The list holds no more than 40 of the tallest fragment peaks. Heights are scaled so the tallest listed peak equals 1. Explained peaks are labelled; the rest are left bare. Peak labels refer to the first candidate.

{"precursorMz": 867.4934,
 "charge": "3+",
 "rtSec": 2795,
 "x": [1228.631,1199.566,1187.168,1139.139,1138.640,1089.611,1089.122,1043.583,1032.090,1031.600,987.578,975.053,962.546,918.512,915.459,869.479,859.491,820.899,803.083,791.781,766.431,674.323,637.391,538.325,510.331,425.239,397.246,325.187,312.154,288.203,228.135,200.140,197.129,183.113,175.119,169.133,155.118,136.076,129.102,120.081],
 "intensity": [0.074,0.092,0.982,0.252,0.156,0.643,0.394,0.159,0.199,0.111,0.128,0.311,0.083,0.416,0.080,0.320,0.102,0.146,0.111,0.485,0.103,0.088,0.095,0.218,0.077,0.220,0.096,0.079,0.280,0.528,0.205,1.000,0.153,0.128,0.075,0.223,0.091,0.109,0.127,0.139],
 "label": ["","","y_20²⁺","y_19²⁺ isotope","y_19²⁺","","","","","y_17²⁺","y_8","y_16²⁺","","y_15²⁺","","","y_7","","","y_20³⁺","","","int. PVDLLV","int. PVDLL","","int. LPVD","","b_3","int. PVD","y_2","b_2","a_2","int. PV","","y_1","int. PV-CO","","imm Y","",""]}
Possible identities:
* NLPVDLLVYDLETKKITELDLR	90%
Mods: none; Elemental formula: C118H198N28O37; Theoretical neutral mass: 2599.4473 Da; Error: +4.3 ppm; Intensity explained: 66%; From protein: Dipeptidyl-peptidase IV (Celly_3275, F0RF75); Order not fixed by the main ion series: N1-L2, V4-D5, V8-K14, I16-D20

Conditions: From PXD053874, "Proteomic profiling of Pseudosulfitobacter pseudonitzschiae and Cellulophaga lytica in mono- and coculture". Organisms in this study: Cellulophaga lytica and Pseudosulfitobacter pseudonitzschiae. Experimental condition: material: cells from agar colonies; medium: RMAR agar (1.2% agar). The digestion used trypsin. Fragmentation: HCD; instrument: Orbitrap Exploris 480.